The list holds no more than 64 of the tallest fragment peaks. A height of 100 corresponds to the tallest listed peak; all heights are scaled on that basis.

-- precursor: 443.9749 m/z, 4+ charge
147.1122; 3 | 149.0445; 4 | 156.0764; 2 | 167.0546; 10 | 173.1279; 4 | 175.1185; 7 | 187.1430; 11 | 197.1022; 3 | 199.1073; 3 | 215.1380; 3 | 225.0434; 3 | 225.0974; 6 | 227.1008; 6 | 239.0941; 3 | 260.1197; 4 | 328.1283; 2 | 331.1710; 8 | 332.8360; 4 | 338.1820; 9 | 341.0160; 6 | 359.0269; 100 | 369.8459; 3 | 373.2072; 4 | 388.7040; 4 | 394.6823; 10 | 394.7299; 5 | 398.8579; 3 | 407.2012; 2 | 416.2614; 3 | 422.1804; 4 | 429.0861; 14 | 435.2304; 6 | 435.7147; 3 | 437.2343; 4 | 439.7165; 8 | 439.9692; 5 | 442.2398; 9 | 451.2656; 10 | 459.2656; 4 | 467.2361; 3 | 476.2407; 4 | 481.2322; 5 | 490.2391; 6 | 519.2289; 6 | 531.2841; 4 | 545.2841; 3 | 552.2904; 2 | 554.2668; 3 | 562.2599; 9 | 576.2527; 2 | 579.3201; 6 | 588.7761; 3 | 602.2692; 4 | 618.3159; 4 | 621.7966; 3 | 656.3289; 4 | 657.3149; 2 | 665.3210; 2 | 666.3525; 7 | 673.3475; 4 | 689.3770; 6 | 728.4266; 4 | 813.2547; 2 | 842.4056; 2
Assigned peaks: 451.2656 is y3; 338.1820 is y2; 331.1710 is b3; 439.7165 is precursor-NH3^4; 175.1185 is y1; 666.3525 is y5; 490.2391 is b9^2; 579.3201 is y4; 439.9692 is precursor-NH3^4+i; 481.2322 is b9-H2O^2; 531.2841 is b5; 618.3159 is b6; 388.7040 is y6-H2O^2; 554.2668 is b10^2; 398.8579 is b11^3; 369.8459 is b10^3; 621.7966 is y10^2; 588.7761 is b11-H2O^2; 842.4056 is b8; 665.3210 is y11^2
Suggested sequence: RSSLSSHSHQSQIYR (confidence 0.99)
Elemental formula: C73H117N27O25
Theoretical neutral mass: 1771.8714 Da
Share of listed intensity explained: 25%
Cleavages seen: 11 of 14
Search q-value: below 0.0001
Protein match: Protein transport protein Sec16A (SEC16A, O15027)
Residues: 1367-1381

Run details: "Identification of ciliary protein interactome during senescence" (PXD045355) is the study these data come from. The biological source of the sample is Homo sapiens. The sample: strain: RPTEC/TERT1; material: renal proximal tubular epithelial cells; genotype: APEX2 only; extract: streptavidin enrichment of biotinylated proteins. enzyme=trypsin. MS used: Q Exactive.